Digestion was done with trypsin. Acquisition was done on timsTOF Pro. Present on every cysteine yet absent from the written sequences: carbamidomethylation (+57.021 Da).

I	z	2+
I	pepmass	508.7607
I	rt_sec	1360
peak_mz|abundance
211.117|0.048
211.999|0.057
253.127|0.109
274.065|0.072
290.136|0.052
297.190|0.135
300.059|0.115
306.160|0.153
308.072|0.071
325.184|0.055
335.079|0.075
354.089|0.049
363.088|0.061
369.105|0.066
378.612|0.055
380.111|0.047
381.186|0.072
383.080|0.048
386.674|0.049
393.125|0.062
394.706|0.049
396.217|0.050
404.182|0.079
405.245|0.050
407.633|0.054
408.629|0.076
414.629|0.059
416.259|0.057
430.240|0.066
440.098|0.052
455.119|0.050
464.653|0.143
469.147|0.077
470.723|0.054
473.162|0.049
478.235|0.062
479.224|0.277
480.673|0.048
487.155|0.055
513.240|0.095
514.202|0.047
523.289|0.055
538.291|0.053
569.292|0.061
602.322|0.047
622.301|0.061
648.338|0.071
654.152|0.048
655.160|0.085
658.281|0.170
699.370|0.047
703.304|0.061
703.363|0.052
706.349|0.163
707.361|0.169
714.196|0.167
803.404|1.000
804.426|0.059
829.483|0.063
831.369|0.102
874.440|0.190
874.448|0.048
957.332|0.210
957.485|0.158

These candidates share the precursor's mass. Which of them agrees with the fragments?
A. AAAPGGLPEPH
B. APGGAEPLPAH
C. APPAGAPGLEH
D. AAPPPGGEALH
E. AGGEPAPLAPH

A, AAAPGGLPEPH.

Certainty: 99%
Peak identities: {"y2": 253.127, "int PGGL": 325.184, "y4": 479.224, "b7": 538.291, "y7": 706.349, "y8": 803.404, "y9": 874.440}